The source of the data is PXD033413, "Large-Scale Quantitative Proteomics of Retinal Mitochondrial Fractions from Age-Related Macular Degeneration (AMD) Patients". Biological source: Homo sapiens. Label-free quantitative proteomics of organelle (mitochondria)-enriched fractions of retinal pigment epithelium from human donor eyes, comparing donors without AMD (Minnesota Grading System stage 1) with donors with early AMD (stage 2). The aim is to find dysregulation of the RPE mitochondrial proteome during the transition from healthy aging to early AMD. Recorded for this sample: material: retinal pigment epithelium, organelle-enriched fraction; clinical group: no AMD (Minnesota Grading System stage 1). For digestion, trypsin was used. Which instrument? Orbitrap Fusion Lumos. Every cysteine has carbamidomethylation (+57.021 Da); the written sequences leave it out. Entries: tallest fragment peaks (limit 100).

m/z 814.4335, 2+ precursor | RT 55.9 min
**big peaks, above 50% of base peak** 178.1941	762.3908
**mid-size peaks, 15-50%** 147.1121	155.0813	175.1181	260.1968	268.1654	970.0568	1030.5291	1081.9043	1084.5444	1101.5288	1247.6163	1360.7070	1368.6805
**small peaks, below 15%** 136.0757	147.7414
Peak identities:
- immonium Y, 136.0757
- y1, 147.1121
- b2, 155.0813
- y2, 260.1968
- b3, 268.1654
- y9, 1084.5444
- y10, 1247.6163
- y11, 1360.7070
- b12, 1368.6805
Rank 1: GPLLYCARPPQDLK
ID confidence: 90%
Next best: none
Chemical formula: C73H118N20O20S; Precursor mass error: -1.7 ppm; Protein: Leucine-rich repeat-containing protein 47 (LRRC47, Q8N1G4); Taxon: Homo sapiens; Observed mass: 1626.852 Da; Order not fixed by the main ion series: G1-P2, C6-D12